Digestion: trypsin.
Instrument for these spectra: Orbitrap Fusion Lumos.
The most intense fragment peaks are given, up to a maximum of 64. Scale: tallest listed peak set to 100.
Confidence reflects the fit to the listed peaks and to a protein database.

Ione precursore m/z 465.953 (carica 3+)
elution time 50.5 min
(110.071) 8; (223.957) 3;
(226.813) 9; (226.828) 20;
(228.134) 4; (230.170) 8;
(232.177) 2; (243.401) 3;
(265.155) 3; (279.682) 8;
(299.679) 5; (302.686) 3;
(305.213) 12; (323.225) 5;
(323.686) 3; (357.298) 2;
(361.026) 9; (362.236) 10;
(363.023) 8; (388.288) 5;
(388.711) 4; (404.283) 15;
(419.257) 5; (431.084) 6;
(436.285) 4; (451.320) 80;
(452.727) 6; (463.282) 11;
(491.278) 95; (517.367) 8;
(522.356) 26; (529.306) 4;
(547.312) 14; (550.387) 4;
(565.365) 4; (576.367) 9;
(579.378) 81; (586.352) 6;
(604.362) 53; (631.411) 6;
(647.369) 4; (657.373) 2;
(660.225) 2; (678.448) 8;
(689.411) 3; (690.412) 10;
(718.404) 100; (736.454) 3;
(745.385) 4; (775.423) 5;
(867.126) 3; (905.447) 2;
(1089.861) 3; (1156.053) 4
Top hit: (tmtpro)-GEINVGAK(tmtpro) - 99%
PTMs: a TMTpro tag on the N-terminus and a TMTpro tag on K8; Elemental formula: C49[13C]14H108N12[15N]4O18; Theoretical neutral mass: 1394.8379 Da; Matched intensity: 70%; Neutral mass: 1394.837 Da; Residues the ladder does not order: none
Peak identities:
  451.320 y1
  522.356 y2
  579.378 y3
  678.448 y4
  362.236 b1
  491.278 b2
  604.362 b3
  718.404 b4
  586.352 b3-18
  463.282 a2
  576.367 a3
  690.412 a4
  228.134 internal IN
  305.213 cleaved tag